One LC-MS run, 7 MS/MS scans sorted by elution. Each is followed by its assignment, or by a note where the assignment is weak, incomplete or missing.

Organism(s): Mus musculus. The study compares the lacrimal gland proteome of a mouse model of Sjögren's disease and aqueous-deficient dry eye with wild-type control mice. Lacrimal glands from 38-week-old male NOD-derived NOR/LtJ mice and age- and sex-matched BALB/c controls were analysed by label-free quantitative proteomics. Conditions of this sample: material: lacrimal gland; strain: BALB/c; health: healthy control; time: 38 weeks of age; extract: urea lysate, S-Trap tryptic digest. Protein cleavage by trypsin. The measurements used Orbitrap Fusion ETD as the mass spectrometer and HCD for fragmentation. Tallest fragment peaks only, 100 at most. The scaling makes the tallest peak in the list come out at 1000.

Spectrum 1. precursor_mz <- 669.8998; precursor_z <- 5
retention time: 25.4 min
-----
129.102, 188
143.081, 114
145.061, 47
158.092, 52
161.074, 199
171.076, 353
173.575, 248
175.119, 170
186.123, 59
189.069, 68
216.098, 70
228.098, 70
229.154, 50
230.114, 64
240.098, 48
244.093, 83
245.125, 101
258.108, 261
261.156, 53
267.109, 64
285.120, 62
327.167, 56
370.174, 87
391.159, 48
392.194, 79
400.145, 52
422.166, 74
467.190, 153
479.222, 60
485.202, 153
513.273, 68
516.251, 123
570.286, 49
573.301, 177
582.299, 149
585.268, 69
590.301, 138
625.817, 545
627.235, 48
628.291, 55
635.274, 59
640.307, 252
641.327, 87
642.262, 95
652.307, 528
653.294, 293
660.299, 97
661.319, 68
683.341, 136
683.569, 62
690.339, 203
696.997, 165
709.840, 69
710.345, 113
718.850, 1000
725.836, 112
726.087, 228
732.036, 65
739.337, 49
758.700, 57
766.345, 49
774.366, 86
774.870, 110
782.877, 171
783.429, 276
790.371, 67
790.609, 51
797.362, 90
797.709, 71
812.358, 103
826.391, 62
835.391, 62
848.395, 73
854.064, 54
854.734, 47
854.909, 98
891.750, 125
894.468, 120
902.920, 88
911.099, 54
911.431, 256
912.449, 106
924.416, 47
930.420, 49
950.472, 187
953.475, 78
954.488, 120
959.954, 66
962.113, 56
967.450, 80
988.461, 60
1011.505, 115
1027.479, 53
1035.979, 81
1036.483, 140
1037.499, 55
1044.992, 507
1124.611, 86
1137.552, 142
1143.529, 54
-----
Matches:
1) GMP[+15.9949]GSP[+15.9949]GGP[+15.9949]GNDGKP[+15.9949]GPP[+15.9949]GSQGESGRP[+15.9949]GPP[+15.9949]GPSGPR (70%)
2) something unlisted (30%)
Peak assignments:
m/z 143.081: internal-P[+15.9949]G-CO
m/z 145.061: internal-GS
m/z 158.092: y1-NH3
m/z 161.074: a2
m/z 171.076: internal-P[+15.9949]G
m/z 175.119: y1
m/z 186.123: internal-GK
m/z 189.069: b2
m/z 216.098: internal-SQ
m/z 228.098: internal-P[+15.9949]GG
m/z 240.098: internal-P[+15.9949]GS-H2O
m/z 258.108: internal-P[+15.9949]GS
m/z 285.120: internal-P[+15.9949]GN
m/z 400.145: internal-P[+15.9949]GND
m/z 485.202: internal-P[+15.9949]GSP[+15.9949]GG
m/z 513.273: y5
m/z 573.301: y12-H2O 2+
m/z 582.299: y12 2+
m/z 585.268: internal-P[+15.9949]GNDGK
m/z 625.817: y13 2+
m/z 640.307: y20 3+
m/z 683.341: y7
m/z 690.339: y14 2+
m/z 696.997: y22 3+
m/z 709.840: y15-H2O 2+
m/z 710.345: y15-NH3 2+
m/z 718.850: y15 2+
m/z 758.700: y24 3+
m/z 774.366: y16-NH3 2+
m/z 774.870: y16-NH3 2+ 13C
m/z 782.877: y16 2+
m/z 826.391: y17 2+
m/z 854.064: y27 3+
m/z 854.909: y18 2+
m/z 891.750: y28 3+
m/z 902.920: y19-NH3 2+
m/z 911.431: y19 2+
m/z 950.472: y10
m/z 959.954: y20 2+
m/z 967.450: y31 3+
m/z 988.461: y21 2+
m/z 1035.979: y22-H2O 2+
m/z 1036.483: y22-NH3 2+
m/z 1044.992: y22 2+
m/z 1137.552: y24 2+

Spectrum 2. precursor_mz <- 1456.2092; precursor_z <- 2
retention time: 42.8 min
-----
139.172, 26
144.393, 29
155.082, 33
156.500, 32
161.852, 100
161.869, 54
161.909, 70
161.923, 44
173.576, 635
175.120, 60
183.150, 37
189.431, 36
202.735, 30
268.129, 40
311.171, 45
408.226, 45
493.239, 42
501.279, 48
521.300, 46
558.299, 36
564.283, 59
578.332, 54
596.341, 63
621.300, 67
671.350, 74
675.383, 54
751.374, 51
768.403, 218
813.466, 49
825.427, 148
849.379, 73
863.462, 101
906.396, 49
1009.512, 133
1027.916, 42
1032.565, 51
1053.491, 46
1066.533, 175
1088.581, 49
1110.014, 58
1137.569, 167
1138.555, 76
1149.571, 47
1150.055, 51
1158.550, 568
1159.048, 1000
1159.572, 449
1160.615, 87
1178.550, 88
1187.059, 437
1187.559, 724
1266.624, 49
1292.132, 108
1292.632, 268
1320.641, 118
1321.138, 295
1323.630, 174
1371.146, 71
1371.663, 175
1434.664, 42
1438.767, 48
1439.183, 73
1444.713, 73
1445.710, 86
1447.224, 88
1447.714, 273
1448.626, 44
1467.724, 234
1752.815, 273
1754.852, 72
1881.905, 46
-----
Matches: unassigned

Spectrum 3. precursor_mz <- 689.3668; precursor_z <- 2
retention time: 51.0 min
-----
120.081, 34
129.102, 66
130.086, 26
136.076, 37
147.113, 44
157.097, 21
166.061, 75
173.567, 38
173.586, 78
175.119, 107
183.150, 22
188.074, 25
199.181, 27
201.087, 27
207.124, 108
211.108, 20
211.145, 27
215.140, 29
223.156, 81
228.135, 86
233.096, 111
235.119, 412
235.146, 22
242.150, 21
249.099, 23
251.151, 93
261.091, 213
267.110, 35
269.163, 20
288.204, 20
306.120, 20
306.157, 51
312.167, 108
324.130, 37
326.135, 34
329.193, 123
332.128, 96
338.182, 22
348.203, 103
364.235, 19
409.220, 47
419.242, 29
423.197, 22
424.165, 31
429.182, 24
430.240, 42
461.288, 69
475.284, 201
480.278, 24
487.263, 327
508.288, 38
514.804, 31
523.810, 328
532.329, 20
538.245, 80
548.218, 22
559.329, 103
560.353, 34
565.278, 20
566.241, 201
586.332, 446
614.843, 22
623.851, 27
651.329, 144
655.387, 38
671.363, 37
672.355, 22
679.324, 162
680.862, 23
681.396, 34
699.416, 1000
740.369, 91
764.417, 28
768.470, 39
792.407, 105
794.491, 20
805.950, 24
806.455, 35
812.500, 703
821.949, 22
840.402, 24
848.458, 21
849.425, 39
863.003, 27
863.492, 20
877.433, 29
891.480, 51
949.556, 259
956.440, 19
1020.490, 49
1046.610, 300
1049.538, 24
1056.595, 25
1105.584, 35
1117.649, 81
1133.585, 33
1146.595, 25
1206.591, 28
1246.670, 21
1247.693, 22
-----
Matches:
1) MEAPHIIVGTPGR (99%)
Theoretical neutral mass: 1376.7235 Da
Backbone bonds with an ion: 12 of 12
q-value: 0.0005
Protein match: Eukaryotic initiation factor 4A-I (Eif4a1, P60843)
Taxon: Mus musculus
Specificity: one end was not made by the enzyme
Peak assignments:
m/z 129.102: internal-VG-CO
m/z 157.097: internal-VG
m/z 175.119: y1
m/z 201.087: internal-EA
m/z 207.124: internal-PH-CO
m/z 223.156: internal-HI-CO
m/z 233.096: a2
m/z 235.119: internal-PH
m/z 251.151: internal-HI
m/z 261.091: b2
m/z 306.157: internal-APH
m/z 312.167: y3-NH3
m/z 329.193: y3
m/z 332.128: b3
m/z 348.203: internal-PHI
m/z 364.235: internal-HII
m/z 419.242: internal-APHI
m/z 429.182: b4
m/z 430.240: y4
m/z 461.288: internal-PHII
m/z 475.284: y9 2+
m/z 487.263: y5
m/z 514.804: y10-H2O 2+
m/z 523.810: y10 2+
m/z 538.245: a5
m/z 559.329: y11 2+
m/z 560.353: internal-PHIIV
m/z 566.241: b5
m/z 586.332: y6
m/z 614.843: y12-H2O 2+
m/z 623.851: y12 2+
m/z 651.329: a6
m/z 679.324: b6
m/z 680.862: precursor-NH3 2+
m/z 699.416: y7
m/z 764.417: a7
m/z 792.407: b7
m/z 794.491: y8-H2O
m/z 812.500: y8
m/z 891.480: b8
m/z 949.556: y9
m/z 1046.610: y10
m/z 1049.538: b10
m/z 1117.649: y11
m/z 1146.595: b11

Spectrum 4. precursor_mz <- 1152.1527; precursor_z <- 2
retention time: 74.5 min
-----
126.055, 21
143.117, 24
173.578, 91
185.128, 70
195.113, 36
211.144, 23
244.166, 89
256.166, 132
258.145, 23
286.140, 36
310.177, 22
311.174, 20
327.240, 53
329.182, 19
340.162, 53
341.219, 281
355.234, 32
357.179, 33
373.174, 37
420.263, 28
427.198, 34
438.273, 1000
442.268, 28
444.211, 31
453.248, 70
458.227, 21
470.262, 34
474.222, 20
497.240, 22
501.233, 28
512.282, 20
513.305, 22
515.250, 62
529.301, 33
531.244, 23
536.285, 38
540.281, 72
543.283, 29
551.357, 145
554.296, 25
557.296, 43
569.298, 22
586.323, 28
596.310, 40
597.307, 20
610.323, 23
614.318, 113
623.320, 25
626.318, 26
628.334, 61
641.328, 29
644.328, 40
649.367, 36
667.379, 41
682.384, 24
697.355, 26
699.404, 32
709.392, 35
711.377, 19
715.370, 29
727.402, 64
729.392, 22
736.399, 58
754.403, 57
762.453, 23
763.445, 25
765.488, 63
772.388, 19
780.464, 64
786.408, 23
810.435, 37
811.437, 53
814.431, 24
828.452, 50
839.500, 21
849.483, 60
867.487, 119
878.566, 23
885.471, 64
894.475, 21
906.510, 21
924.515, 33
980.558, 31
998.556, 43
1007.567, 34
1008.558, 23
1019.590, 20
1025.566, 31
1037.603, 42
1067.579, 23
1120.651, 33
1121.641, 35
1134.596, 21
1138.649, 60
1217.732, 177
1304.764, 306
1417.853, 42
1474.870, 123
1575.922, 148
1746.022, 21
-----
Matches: unassigned

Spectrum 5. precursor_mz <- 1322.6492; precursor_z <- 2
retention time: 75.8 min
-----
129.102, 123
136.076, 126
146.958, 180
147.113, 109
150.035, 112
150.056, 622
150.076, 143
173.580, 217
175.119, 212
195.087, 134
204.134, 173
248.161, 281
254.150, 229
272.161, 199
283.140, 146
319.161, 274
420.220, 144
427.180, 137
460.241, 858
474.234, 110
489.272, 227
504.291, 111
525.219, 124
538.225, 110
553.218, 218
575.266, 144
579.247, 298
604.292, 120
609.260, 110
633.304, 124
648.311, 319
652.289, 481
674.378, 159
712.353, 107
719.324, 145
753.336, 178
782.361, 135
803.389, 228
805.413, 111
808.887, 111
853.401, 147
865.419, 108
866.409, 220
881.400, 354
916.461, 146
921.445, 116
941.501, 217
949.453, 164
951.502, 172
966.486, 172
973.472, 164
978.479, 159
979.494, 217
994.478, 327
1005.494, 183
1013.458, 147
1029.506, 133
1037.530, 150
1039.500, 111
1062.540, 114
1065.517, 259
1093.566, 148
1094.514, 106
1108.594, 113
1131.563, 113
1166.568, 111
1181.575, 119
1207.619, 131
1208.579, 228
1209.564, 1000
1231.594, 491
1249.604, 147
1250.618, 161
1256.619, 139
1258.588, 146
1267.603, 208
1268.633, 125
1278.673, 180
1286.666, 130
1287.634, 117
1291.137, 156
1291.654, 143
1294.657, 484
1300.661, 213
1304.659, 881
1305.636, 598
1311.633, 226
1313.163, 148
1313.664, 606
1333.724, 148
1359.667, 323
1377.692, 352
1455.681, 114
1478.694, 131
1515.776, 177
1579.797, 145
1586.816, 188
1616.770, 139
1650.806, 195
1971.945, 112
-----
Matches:
1) GHN[+0.9840]GWVTQIATTPQFPDM[+15.9949]ILSASR (65%)
2) GHN[+0.9840]GWVTQIATTPQFP[+15.9949]DMILSASR (20%)
3) something unlisted (15%)
Protein match: Small ribosomal subunit protein RACK1 (Rack1, P68040)
Taxon: Mus musculus
Peak assignments, taking the likeliest candidate:
m/z 175.119: y1
m/z 195.087: b2
m/z 254.150: internal-LSA-H2O
m/z 272.161: internal-LSA
m/z 420.220: y4
m/z 474.234: internal-TPQF
m/z 525.219: a5
m/z 553.218: b5
m/z 652.289: b6
m/z 753.336: b7
m/z 853.401: a8
m/z 881.400: b8
m/z 966.486: a9
m/z 994.478: b9
m/z 1005.494: y9
m/z 1037.530: y19-H2O 2+
m/z 1065.517: b10
m/z 1166.568: b11
m/z 1249.604: b12-H2O
m/z 1250.618: b12-H2O 13C
m/z 1267.603: b12
m/z 1313.664: precursor-H2O 2+
m/z 1359.667: y12-H2O
m/z 1377.692: y12
m/z 1579.797: y14
m/z 1586.816: y15-CH4SO
m/z 1650.806: y15

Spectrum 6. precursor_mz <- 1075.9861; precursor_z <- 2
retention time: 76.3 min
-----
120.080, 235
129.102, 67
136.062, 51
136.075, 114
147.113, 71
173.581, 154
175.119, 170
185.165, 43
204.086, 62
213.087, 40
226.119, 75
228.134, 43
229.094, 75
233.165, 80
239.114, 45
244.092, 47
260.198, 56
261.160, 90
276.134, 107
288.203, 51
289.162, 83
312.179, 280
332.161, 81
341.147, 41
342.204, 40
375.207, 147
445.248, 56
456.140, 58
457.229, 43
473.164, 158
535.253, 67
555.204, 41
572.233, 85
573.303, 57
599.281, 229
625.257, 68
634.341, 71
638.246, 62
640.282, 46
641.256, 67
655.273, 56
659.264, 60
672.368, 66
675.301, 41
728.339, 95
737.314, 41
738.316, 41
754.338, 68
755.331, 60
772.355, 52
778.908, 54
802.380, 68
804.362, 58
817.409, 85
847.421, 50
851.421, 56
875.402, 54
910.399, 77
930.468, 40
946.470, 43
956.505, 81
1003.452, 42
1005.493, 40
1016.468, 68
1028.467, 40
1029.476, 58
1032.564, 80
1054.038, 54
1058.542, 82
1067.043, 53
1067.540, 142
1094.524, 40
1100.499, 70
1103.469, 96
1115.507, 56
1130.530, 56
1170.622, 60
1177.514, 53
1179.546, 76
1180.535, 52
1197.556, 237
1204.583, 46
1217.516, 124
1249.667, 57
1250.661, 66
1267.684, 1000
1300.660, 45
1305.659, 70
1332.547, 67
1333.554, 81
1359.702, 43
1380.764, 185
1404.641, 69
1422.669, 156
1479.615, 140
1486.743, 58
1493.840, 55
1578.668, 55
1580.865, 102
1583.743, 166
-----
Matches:
1) SPFLQVFN[+0.9840]NSPDESSYYR (95%)
Theoretical neutral mass: 2149.9593 Da
Backbone bonds with an ion: 10 of 17
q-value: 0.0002
Peak assignments:
m/z 120.080: imm F
m/z 136.075: imm Y
m/z 175.119: y1
m/z 332.161: b3
m/z 445.248: b4
m/z 573.303: b5
m/z 672.368: b6
m/z 675.301: y5
m/z 804.362: y6
m/z 910.399: y15 2+
m/z 1103.469: y9
m/z 1217.516: y10
m/z 1332.547: y11
m/z 1333.554: y11 13C
m/z 1479.615: y12
m/z 1578.668: y13

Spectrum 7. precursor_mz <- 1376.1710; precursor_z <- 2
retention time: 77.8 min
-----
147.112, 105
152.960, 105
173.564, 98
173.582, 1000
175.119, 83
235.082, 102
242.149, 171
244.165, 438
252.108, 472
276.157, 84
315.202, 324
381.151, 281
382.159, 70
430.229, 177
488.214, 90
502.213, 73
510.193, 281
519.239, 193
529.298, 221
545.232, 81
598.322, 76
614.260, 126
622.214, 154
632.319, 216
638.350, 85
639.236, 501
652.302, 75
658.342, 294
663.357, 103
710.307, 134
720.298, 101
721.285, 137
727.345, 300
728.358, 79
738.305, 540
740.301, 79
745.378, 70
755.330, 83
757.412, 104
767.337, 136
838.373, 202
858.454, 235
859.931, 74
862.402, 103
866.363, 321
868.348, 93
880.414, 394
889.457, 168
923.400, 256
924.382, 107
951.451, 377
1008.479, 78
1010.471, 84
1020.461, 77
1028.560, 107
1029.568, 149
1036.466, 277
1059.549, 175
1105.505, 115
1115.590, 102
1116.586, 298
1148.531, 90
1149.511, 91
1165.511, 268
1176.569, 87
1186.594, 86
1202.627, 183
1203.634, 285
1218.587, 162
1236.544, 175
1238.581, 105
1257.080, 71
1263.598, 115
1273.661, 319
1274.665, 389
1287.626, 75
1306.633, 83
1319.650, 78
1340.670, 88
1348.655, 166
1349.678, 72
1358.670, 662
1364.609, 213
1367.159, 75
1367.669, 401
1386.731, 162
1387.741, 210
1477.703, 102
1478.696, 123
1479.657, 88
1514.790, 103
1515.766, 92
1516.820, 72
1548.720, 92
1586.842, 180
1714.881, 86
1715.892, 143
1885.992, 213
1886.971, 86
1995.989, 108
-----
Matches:
1) NHEEEVQGLEAQIASSGLTVEVDAPK as its M+1 isotope (90%)
Theoretical neutral mass: 2749.3406 Da
Backbone bonds with an ion: 22 of 25
Protein match: Keratin, type I cytoskeletal 18 (Krt18, P05784)
Taxon: Mus musculus
Peak assignments:
m/z 147.112: y1
m/z 235.082: b2-NH3
m/z 242.149: internal-QI
m/z 244.165: y2
m/z 252.108: b2
m/z 315.202: y3
m/z 381.151: b3
m/z 430.229: y4
m/z 510.193: b4
m/z 529.298: y5
m/z 622.214: b5-NH3
m/z 639.236: b5
m/z 658.342: y6
m/z 710.307: a6
m/z 720.298: b6-H2O
m/z 721.285: b6-NH3
m/z 738.305: b6
m/z 757.412: y7
m/z 858.454: y8
m/z 866.363: b7
m/z 1008.479: a9
m/z 1028.560: y10
m/z 1029.568: y10 13C
m/z 1036.466: b9
m/z 1115.590: y11
m/z 1116.586: y11 13C
m/z 1165.511: b10
m/z 1202.627: y12
m/z 1203.634: y12 13C
m/z 1218.587: b23 2+
m/z 1236.544: b11
m/z 1273.661: y13
m/z 1274.665: y13 13C
m/z 1364.609: b12
m/z 1367.159: precursor-NH3 2+
m/z 1367.669: precursor-NH3 2+ 13C
m/z 1514.790: y15
m/z 1548.720: b14
m/z 1714.881: y17
m/z 1715.892: y17 13C